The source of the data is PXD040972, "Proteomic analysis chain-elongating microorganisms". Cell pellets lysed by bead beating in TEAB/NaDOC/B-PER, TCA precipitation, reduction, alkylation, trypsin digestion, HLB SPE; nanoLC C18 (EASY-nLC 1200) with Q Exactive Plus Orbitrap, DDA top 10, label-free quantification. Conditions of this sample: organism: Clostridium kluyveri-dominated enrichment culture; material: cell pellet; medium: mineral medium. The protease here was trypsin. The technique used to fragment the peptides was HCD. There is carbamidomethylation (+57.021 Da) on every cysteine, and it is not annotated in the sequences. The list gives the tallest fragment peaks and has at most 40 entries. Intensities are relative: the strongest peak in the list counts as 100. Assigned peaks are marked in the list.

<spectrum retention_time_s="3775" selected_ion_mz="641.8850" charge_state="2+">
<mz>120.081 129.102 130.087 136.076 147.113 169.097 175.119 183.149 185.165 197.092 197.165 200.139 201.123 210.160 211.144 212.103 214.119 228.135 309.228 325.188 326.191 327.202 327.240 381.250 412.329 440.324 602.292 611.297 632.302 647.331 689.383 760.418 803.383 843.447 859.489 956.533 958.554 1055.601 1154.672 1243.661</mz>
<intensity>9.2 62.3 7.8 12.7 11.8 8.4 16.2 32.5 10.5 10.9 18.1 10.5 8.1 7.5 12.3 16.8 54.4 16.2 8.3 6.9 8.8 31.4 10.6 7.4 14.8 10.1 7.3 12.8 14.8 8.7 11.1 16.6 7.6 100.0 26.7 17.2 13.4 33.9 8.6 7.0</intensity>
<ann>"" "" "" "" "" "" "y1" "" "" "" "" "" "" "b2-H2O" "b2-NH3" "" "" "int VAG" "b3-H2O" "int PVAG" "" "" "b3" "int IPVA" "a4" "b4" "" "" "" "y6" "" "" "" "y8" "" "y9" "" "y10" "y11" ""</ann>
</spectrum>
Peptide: KVVIPVAGWGTR - very strong, 99%
Mods: none | Molecular formula: C60H99N17O14 | Calculated monoisotopic mass: 1281.7557 Da | Precursor mass error: -0.2 ppm | Backbone bonds with an ion: 6 of 11 | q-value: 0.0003 | Observed mass: 1281.755 Da | Order not fixed by the main ion series: P5-V6, A7-T11